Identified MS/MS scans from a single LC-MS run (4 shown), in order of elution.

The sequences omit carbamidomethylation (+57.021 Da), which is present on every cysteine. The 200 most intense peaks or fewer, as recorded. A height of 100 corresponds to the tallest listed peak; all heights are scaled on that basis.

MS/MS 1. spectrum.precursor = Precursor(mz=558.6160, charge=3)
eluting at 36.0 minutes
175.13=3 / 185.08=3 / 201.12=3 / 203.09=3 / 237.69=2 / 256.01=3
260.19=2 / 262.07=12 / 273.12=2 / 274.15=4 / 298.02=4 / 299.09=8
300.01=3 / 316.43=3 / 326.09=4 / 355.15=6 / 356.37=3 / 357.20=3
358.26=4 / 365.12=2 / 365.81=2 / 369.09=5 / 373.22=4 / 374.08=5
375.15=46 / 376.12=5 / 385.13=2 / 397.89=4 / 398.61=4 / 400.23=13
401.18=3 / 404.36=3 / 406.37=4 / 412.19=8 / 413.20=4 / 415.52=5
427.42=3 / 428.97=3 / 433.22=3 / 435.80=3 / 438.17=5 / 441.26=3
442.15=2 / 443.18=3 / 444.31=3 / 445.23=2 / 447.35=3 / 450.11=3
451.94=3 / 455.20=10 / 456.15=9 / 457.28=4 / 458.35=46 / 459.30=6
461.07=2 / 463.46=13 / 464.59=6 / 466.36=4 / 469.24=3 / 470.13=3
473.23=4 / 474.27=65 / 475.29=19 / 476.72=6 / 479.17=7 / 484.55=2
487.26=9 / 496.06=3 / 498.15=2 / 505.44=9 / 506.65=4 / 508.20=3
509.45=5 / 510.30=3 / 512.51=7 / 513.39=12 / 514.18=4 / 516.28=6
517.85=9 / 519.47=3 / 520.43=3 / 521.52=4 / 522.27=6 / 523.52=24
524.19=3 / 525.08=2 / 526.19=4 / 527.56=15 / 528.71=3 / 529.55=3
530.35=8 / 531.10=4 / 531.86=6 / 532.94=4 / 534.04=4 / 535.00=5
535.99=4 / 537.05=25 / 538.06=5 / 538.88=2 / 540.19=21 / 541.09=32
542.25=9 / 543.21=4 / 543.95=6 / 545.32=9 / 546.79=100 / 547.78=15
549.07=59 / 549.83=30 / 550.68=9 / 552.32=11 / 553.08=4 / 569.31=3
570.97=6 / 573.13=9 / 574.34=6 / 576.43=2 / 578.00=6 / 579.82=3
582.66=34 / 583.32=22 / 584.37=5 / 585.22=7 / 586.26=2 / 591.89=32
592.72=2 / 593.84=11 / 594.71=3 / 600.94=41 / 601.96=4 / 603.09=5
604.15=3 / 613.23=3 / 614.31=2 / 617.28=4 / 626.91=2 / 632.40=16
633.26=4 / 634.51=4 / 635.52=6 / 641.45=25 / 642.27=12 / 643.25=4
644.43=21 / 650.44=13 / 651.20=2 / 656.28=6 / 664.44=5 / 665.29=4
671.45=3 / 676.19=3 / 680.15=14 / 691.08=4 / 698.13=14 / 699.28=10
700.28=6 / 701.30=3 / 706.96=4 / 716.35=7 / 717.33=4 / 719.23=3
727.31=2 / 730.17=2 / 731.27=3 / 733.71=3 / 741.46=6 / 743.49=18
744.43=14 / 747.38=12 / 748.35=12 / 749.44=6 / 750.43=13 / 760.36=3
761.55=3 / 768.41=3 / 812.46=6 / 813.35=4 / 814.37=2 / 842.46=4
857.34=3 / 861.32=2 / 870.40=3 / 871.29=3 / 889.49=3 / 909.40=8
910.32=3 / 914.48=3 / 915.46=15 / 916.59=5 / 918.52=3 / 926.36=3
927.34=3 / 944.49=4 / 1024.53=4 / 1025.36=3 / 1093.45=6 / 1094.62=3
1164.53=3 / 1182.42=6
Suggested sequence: EGEASDKPIDSAVLSR
Estimated probability: 0.99
PTMs: none
Precursor mass error: -0.4 ppm
Matched intensity: 22%
Peak assignments: y1 = 175.13, y2 = 262.07, y3 = 375.15, y5 = 545.32, y6 = 632.40, y7 = 747.38, y12 2+ = 644.43, y13 2+ = 680.15, b13 2+ = 650.44, b15 2+ = 750.43, b9-H2O 2+ = 455.20, b13-H2O 2+ = 641.45, y4 or b5 = 474.27, b12-H2O 2+ or y11-H2O 2+ = 591.89, y11 2+ or b12 2+ = 600.94, y3 13C = 376.12, y6 13C = 633.26

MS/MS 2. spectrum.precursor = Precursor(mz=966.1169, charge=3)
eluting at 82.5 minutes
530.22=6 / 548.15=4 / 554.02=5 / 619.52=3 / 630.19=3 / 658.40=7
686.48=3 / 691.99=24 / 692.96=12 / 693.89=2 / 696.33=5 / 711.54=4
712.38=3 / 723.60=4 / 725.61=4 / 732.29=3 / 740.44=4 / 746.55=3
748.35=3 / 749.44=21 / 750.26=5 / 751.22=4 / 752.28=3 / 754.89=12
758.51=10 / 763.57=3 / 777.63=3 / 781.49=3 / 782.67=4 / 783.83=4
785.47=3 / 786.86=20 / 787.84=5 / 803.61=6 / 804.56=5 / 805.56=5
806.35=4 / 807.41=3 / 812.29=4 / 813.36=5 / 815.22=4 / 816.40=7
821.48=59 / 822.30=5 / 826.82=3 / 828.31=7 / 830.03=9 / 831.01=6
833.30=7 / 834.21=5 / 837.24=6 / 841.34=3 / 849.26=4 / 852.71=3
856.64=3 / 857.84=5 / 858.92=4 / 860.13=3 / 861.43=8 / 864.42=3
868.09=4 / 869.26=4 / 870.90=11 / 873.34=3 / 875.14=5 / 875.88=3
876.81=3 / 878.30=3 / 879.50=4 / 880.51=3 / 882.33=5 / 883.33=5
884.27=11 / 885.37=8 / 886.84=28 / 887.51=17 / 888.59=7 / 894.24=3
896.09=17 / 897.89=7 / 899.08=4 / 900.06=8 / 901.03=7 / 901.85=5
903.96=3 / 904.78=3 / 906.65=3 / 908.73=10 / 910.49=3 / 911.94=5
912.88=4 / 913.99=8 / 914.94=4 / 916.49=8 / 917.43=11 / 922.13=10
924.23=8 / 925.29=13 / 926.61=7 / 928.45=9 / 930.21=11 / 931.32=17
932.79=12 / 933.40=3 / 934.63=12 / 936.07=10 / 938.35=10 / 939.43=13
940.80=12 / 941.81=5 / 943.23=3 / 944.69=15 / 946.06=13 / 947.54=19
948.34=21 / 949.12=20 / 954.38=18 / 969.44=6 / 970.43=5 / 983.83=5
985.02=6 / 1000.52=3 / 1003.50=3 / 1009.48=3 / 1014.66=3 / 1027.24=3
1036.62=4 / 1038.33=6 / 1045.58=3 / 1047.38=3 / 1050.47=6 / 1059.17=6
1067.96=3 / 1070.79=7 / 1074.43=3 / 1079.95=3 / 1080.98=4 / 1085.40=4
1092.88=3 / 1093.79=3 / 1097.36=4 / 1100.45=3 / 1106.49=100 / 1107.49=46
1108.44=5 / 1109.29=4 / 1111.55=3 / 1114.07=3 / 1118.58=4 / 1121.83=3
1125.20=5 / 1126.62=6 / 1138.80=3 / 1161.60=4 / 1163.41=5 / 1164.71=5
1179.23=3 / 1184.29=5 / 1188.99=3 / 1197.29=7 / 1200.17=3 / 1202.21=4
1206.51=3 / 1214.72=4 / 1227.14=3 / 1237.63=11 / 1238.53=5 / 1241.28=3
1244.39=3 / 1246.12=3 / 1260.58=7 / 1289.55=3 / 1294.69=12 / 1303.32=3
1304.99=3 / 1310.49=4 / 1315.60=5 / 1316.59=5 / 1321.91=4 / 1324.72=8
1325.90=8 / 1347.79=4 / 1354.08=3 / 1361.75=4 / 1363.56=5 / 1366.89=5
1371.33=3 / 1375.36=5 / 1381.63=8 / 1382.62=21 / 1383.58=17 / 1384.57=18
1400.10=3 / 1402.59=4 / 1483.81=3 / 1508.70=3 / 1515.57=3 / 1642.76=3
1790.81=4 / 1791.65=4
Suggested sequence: LPSPMGESAVDCASLGSMPDIEFTISGK
Estimated probability: 0.90
PTMs: only the fixed ones
Precursor mass error: -1.8 ppm
Matched intensity: 29%
Peak assignments: y9 = 1009.48, y10 = 1106.49, y11 = 1237.63, y12 = 1324.72, y13 = 1381.63, b10 = 969.44, b13 = 1315.60, b14 = 1402.59, b15 2+ = 758.51, b16 2+ = 786.86, b18 = 1790.81, b18 2+ = 896.09, b19 2+ = 944.69, b14-H2O = 1384.57, b15-H2O 2+ = 749.44, b17-H2O 2+ = 821.48, b18-H2O 2+ = 886.84, b25-H2O 2+ = 1294.69, y10 13C = 1107.49, y11 13C = 1238.53, b13 13C = 1316.59, y12 13C = 1325.90, b18 13C = 1791.65

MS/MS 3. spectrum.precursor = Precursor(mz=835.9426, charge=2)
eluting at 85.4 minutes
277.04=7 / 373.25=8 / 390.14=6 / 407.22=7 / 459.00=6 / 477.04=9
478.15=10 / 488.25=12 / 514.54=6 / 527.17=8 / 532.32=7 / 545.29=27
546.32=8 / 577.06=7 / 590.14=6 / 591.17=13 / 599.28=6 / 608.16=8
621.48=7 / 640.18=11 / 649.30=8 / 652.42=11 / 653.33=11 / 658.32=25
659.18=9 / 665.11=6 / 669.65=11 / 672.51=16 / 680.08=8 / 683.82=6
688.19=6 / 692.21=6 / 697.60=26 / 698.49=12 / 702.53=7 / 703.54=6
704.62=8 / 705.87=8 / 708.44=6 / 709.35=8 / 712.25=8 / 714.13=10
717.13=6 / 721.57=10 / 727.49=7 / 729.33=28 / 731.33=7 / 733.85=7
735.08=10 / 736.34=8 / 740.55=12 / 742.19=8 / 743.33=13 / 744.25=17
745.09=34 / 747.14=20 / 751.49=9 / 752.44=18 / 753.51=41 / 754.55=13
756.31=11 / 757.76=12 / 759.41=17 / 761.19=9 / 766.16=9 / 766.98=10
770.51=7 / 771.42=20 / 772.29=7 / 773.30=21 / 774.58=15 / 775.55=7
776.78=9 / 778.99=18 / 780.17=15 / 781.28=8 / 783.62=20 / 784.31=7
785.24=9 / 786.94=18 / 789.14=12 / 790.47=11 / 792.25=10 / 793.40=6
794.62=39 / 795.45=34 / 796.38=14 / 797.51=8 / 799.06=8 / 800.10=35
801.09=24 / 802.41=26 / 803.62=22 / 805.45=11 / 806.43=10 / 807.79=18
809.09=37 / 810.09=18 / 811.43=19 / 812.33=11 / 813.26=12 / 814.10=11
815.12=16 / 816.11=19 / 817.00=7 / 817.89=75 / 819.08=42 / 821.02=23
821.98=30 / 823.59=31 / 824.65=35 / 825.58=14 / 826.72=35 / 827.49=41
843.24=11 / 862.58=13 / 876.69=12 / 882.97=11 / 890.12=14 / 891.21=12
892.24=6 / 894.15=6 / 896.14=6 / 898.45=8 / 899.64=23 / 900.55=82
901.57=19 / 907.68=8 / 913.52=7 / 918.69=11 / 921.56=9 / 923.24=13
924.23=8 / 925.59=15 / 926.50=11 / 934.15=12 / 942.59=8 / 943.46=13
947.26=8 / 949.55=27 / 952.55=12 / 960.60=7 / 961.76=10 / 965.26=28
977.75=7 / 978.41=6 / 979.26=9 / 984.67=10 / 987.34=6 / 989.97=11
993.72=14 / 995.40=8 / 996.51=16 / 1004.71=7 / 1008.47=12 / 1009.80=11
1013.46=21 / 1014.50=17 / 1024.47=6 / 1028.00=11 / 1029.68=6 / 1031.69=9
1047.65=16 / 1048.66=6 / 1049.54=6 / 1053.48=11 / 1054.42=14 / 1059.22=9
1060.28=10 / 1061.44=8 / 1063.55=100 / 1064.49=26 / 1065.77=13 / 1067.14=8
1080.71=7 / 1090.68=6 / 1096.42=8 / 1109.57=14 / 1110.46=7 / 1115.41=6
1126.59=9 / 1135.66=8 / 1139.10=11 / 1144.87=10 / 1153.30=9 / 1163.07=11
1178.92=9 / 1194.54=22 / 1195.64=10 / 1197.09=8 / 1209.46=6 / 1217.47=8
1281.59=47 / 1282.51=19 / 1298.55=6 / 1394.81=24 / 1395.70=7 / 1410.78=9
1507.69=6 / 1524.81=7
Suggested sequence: YLLSMYGNALGDLLK
Estimated probability: 0.99
PTMs: none
Precursor mass error: -2.6 ppm
Matched intensity: 21%
Peak assignments: y3 = 373.25, y4 = 488.25, y5 = 545.29, y6 = 658.32, y7 = 729.33, y9 = 900.55, y10 = 1063.55, y10 2+ = 532.32, y11 = 1194.54, y12 = 1281.59, b2 = 277.04, b3 = 390.14, b6 = 771.42, b9 = 1013.46, b10 = 1126.59, b12 = 1298.55, b14 = 1524.81, b9-H2O = 995.40, a6 = 743.33, prec-H2O 2+ = 826.72, y5 13C = 546.32, y6 13C = 659.18, b6 13C = 772.29, y9 13C = 901.57, b9 13C = 1014.50, y10 13C = 1064.49, y11 13C = 1195.64, y12 13C = 1282.51

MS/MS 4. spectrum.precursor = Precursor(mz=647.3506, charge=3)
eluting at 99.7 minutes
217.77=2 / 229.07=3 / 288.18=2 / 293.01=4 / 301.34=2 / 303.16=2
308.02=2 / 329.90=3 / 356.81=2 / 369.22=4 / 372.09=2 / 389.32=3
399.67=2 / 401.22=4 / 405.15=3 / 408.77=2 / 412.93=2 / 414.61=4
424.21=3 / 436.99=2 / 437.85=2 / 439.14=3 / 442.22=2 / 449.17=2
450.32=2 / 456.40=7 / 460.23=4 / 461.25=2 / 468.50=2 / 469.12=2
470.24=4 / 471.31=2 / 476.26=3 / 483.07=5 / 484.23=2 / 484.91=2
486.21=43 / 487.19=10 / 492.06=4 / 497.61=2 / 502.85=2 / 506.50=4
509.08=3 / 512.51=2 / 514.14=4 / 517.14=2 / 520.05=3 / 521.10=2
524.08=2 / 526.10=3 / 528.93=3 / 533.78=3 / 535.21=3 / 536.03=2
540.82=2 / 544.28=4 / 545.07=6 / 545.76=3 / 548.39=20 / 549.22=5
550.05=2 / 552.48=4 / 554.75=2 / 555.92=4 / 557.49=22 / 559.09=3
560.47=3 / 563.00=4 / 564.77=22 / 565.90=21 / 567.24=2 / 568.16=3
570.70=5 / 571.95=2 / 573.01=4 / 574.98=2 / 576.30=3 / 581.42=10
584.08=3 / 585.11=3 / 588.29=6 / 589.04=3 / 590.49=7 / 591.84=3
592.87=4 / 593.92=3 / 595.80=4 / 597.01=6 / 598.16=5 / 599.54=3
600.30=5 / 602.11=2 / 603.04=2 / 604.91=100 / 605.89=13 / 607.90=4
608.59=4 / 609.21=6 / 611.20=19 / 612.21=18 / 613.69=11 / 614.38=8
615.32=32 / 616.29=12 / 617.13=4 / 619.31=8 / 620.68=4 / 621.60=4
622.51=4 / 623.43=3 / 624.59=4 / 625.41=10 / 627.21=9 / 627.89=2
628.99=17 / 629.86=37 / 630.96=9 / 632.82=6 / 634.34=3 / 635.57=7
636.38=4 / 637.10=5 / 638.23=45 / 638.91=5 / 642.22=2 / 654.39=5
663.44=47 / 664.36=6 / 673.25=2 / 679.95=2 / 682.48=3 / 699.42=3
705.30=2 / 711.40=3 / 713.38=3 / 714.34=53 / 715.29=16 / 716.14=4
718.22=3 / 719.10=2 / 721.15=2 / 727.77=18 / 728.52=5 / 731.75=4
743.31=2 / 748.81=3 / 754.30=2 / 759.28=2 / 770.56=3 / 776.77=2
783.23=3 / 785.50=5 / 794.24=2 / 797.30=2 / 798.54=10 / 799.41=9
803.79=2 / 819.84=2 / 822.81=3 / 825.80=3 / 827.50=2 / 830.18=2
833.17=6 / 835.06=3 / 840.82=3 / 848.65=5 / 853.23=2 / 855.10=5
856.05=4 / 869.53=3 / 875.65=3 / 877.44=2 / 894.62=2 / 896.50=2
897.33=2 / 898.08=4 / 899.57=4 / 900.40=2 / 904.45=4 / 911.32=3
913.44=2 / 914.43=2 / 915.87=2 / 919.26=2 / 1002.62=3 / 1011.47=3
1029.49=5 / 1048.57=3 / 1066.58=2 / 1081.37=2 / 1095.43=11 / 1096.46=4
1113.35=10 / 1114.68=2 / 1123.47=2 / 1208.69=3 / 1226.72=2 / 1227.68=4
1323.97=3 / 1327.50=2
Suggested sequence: CPSAVLAVLDSLVEPLEK
Estimated probability: 0.90
PTMs: only the fixed ones
Precursor mass error: -1.9 ppm
Matched intensity: 36%
Peak assignments: y4 = 486.21, y5 = 615.32, y6 = 714.34, y7 = 827.50, y8 = 914.43, y9 = 1029.49, y15 2+ = 798.54, b11 2+ = 557.49, b12 2+ = 613.69, b13 2+ = 663.44, b14 2+ = 727.77, b6-NH3 = 611.20, b11-H2O = 1095.43, b11-H2O 2+ = 548.39, b12-H2O 2+ = 604.91, y5 13C = 616.29, y6 13C = 715.29, b11-H2O 13C = 1096.46

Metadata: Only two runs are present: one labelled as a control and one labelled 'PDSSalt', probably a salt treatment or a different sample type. Enzyme used for proteolysis: trypsin. Note that fragmentation was by CID. Fragment masses are of low resolution, good to about 0.5 m/z.